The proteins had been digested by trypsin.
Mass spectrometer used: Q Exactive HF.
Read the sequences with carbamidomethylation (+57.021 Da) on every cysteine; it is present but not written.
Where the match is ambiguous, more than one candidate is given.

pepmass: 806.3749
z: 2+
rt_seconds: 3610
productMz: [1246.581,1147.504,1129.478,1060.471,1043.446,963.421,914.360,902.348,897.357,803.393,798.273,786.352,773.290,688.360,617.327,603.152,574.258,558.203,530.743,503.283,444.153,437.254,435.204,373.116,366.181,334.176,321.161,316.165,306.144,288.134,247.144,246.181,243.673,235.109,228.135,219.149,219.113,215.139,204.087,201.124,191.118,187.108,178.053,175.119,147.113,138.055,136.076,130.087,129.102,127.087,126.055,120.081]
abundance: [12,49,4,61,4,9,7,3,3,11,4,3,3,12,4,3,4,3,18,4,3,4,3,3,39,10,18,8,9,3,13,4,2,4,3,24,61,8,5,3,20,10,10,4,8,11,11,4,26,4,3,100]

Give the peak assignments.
[(147.113, "y1 +K"), (246.181, "y2 +V"), (503.283, "y4 +QE"), (617.327, "y5 +N"), (688.360, "y6 +A"), (803.393, "y7 +N(deam)"), (963.421, "y8 +C"), (1060.471, "y9 +P"), (530.743, "y9(2+)"), (1147.504, "y10 +S"), (574.258, "y10(2+)"), (1246.581, "y11 +V"), (219.113, "b2 +FA"), (366.181, "b3 +F"), (129.102, "y1-H2O"), (130.087, "y1-NH3"), (1043.446, "y9-NH3"), (191.118, "a2"), (187.108, "internal-VS"), (219.149, "internal-FV-CO"), (247.144, "internal-FV"), (316.165, "internal-FVS-H2O"), (334.176, "internal-FVS"), (373.116, "internal-PCN(deam)"), (444.153, "internal-PCN(deam)A"), (120.081, "imm. F")]

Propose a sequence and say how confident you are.
1) FAFVSPCN(deam)ANQEVK (confidence 0.98)

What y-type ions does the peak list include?
y1, y2, y4, y5, y6, y7, y8, y9, y10 and y11.

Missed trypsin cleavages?
No.